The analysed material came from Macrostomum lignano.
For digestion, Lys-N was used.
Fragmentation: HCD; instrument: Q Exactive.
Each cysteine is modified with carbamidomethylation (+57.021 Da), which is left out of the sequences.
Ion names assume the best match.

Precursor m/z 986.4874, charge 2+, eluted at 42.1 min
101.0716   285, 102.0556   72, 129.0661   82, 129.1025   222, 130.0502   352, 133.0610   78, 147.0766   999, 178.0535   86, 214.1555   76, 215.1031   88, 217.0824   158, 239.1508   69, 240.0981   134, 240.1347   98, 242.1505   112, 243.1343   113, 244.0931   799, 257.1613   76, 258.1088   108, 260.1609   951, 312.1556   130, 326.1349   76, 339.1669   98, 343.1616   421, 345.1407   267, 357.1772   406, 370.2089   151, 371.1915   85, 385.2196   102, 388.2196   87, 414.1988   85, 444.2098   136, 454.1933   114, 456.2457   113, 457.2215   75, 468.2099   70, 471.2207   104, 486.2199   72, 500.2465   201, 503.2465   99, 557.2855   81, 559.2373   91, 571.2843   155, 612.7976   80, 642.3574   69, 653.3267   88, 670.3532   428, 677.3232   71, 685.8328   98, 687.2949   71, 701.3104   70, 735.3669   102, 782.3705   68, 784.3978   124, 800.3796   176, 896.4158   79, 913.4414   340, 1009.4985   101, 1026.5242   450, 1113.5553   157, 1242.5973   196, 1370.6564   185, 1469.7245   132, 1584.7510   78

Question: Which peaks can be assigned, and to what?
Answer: 101.07 [imm(Q)], 102.06 [imm(E)], 129.07 [y1-H2O], 130.05 [y1-NH3], 147.08 [y1], 215.10 [int. VD], 217.08 [int. SE], 239.15 [b2-H2O], 240.10 [int. EQ-H2O], 240.13 [b2-NH3], 242.15 [y2-H2O], 243.13 [y2-NH3], 244.09 [int. QD], 257.16 [b2], 258.11 [int. EQ], 260.16 [y2], 339.17 [int. NEL-H2O], 343.16 [int. VNE], 345.14 [int. SEQ], 357.18 [int. NEL], 370.21 [y3-H2O], 371.19 [y3-NH3], 385.22 [b3], 388.22 [y3], 414.20 [int. QDAV], 444.21 [int. NELS], 456.25 [int. VNEL], 457.22 [b8^2], 471.22 [int. QVDQ], 486.22 [y4-NH3], 500.25 [b4], 503.25 [y4], 557.29 [b10^2], 571.28 [b5], 612.80 [b11-H2O^2], 642.36 [a6], 653.33 [b6-NH3], 670.35 [b6], 677.32 [b12-NH3^2], 685.83 [b12^2], 735.37 [b13^2], 784.40 [b7], 896.42 [b8-NH3], 913.44 [b8], 1009.50 [b9-NH3], 1026.52 [b9], 1113.56 [b10], 1242.60 [b11], 1370.66 [b12], 1469.72 [b13], 1584.75 [b14]

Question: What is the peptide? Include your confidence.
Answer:
1. KQQDAVNELSEQVDQLQ (confident)